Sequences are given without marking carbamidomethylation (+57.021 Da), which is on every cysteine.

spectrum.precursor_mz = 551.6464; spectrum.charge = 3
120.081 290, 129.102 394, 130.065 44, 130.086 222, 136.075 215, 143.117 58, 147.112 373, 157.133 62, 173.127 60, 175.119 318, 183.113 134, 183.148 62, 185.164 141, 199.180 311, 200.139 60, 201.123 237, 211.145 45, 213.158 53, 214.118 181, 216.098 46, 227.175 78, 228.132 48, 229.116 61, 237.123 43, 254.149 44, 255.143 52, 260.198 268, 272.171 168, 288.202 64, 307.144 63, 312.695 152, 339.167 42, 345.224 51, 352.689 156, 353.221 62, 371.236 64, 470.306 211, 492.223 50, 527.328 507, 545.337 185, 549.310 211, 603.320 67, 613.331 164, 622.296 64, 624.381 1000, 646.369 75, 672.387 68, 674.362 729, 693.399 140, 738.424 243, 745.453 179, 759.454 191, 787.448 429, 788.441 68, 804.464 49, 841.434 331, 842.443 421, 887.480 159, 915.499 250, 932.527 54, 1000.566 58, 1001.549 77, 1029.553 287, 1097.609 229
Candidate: ALRDFALQNPGVVPR (99%)
Formula: C74H121N23O20; Precursor error: +0.9 ppm; Share of listed intensity explained: 47%; Observed mass: 1651.917 Da
Peak annotations: 624.381 (y6); 674.362 (b6); 527.328 (y5); 787.448 (b7); 175.119 (y1); 120.081 (imm(F)); 1029.553 (b9); 915.499 (b8); 738.424 (y7); 470.306 (y4); 759.454 (a7); 272.171 (y2); 312.695 (y6^2+); 1001.549 (a9); 646.369 (a6); 603.320 (b5); 371.236 (y3); 157.133 (a2); 255.143 (y2-17); 254.149 (int(PGV))

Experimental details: enzyme=trypsin. What were the spectra measured on? Q Exactive Plus.